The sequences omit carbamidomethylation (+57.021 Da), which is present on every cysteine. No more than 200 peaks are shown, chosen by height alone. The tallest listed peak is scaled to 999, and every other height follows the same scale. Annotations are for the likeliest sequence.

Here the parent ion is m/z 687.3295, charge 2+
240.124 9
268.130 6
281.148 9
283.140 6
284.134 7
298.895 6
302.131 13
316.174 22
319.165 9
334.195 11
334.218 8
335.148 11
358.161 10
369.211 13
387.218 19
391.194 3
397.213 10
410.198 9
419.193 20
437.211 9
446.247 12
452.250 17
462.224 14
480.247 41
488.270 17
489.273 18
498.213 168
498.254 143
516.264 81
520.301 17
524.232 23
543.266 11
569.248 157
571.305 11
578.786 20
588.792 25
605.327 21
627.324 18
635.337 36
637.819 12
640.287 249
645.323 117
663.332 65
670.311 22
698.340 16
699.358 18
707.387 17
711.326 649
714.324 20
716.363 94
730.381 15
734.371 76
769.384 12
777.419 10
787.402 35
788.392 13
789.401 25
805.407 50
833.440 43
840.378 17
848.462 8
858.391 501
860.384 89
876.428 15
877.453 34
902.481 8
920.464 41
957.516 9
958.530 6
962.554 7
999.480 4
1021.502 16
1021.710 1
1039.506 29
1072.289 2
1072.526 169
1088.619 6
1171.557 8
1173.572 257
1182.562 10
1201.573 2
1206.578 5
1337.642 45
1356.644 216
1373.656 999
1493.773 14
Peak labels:
b3: 302.131
y2: 335.148
a4: 488.270
y3: 498.213
b4-H2O: 498.254
b4: 516.264
y4: 569.248
a5: 635.337
y5: 640.287
b5-H2O: 645.323
b5: 663.332
y6: 711.326
b6-H2O: 716.363
b6: 734.371
b7-H2O: 787.402
b7-NH3: 788.392
b7: 805.407
y7: 858.391
b9-H2O: 1021.502
b9: 1039.506
y8: 1072.526
y9: 1173.572
precursor: 1373.656
Peptide call: EATK[hydroxyisobutyryl]FAAAYCR (0.90)
Molecular formula: C60H92N16O19S
Calculated mass: 1372.6445 Da
Mass error: -0.1 ppm
Matched intensity: 77%
Backbone bonds with an ion: 8 of 10
Protein match: Pyruvate dehydrogenase E1 component subunit alpha, somatic form, mitochondrial (Pdha1, P35486)
Position in protein: 264-274
Measured neutral mass: 1372.644 Da
Order not shown by the fragments: E1-A2, C10-R11

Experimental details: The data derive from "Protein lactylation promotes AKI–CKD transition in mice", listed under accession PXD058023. Sample origin: Mus musculus. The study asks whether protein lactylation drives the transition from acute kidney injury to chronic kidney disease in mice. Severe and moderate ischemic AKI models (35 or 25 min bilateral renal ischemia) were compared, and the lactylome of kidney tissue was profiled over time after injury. Recorded for this sample: material: kidney. Protease for the digest: trypsin. Acquisition instrument: timsTOF Pro. Charge deconvolution was applied to those fragments whose charge was readable.